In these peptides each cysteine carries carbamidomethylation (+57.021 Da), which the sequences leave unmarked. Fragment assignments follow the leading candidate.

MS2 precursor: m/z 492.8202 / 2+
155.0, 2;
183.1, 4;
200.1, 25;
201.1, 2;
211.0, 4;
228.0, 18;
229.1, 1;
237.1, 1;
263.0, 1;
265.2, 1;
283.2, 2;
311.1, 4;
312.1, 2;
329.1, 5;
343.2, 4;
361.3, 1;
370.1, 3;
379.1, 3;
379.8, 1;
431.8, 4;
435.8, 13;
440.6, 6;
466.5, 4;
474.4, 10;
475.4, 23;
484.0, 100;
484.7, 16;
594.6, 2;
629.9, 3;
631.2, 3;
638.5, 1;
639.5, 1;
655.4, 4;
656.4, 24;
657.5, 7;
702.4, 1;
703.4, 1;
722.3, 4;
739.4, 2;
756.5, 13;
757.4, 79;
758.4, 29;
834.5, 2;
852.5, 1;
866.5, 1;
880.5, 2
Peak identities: 283.2 y_2 +K(+4.03)K(+4.03); 656.4 y_5 +YPL; 757.4 y_6 +T; 435.8 y_7^2 +L; 228.0 b_2 +NL; 329.1 b_3 +T; 739.4 y_6-H2O; 211.0 b_2-NH3; 311.1 b_3-H2O; 200.1 a_2; 475.4 y_4-H2O or b_4-NH3; 484.0 p-H2O^2; 657.5 y_5 13C; 758.4 y_6 13C
Proposed sequence: NLTYPLK(+4.03)K(+4.03) (firm, 99%)
Chemical formula: C46H69[2H]8N11O12 | Monoisotopic mass: 983.6255 Da | Precursor error: +0.3 ppm | Bonds covered: 4 of 7 | Protein: Interferon-induced GTP-binding protein Mx2 (MX2, P20592) | Protein positions: 313-320 | Precursor neutral mass: 983.626 Da | Stretches of unproven order: Y4-L6

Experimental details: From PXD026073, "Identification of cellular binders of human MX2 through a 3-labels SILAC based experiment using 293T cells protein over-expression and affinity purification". In terms of species, the sample is from Homo sapiens. Conditions of this sample: strain: 293T; material: cell lysate; extract: streptavidin affinity purification. Protein cleavage by trypsin. The instrument was LTQ Orbitrap Velos. Expect fragment mass errors of up to 0.5 m/z.